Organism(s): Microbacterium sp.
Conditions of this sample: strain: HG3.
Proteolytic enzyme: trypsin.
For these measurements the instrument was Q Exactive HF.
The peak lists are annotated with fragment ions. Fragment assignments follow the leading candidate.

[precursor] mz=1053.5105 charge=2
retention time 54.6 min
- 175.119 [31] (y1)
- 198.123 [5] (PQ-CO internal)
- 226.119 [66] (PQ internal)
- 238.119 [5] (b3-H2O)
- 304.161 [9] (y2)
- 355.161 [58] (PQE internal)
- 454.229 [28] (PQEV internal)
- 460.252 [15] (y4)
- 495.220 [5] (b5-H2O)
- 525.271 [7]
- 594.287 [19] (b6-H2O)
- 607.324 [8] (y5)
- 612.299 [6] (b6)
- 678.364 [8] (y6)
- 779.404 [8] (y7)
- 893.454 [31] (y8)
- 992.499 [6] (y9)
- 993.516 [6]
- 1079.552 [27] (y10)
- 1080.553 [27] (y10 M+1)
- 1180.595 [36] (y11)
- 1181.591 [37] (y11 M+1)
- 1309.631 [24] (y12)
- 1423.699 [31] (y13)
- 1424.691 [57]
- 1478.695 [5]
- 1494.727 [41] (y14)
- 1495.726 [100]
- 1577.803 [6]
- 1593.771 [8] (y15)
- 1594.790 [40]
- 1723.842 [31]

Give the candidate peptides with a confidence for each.
GTPQEVANETSVNTAFGVER, 0.99